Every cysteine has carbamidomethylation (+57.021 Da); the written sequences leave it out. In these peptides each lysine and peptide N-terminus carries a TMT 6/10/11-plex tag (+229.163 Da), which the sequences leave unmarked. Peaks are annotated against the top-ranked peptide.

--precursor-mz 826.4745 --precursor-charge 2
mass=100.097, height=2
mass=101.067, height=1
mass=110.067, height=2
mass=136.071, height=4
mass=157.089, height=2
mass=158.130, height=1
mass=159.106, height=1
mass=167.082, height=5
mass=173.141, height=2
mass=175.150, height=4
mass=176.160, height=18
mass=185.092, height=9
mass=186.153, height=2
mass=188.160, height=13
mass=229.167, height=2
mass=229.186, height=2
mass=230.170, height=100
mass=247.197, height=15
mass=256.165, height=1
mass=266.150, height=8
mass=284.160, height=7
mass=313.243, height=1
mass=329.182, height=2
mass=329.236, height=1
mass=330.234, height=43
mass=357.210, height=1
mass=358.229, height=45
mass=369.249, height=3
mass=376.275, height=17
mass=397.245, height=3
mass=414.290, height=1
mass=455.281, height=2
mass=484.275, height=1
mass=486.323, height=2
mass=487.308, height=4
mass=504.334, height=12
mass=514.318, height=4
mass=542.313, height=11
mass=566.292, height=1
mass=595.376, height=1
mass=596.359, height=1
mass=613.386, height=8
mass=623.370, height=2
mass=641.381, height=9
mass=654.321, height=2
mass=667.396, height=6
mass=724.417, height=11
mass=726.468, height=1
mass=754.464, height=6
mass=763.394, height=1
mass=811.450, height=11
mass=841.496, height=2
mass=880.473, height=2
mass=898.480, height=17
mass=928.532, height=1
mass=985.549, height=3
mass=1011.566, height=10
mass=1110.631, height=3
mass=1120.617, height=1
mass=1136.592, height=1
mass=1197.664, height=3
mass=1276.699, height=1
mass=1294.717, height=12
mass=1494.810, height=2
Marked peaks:
m/z 167.082: int(PS-H2O)
m/z 185.092: int(PS)
m/z 230.170: whole tag
m/z 266.150: int(PSV-H2O)
m/z 284.160: int(PSV)
m/z 330.234: a1
m/z 358.229: b1
m/z 376.275: y1
m/z 397.245: int(PSVL)
m/z 455.281: b2
m/z 484.275: int(PSVLS)
m/z 486.323: y2-H2O
m/z 487.308: y2-NH3
m/z 504.334: y2
m/z 514.318: a3
m/z 542.313: b3
m/z 613.386: a4
m/z 623.370: b4-H2O
m/z 641.381: b4
m/z 667.396: y3
m/z 724.417: y4
m/z 726.468: a5
m/z 754.464: b5
m/z 811.450: y5
m/z 841.496: b6
m/z 880.473: y6-H2O
m/z 898.480: y6
m/z 928.532: b7
m/z 985.549: b8
m/z 1011.566: y7
m/z 1110.631: y8
m/z 1197.664: y9
m/z 1276.699: y10-H2O
m/z 1294.717: y10
Possible identities: {"QPSVLSSGYQK": "99%"}
Formula: C68[13C]8H124N16[15N]2O22
Intensity explained: 81%
Backbone bonds with an ion: 10 of 10
Protein match: Torsin-1A-interacting protein 1 (TOR1AIP1, Q5JTV8)
Neutral mass: 1650.934 Da
Order taken from the database: none

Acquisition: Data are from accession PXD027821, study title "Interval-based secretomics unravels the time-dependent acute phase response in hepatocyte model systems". Organism of origin: Homo sapiens. Sample details: material: secretome (cell culture supernatant). For digestion, trypsin was used. Run on Q Exactive.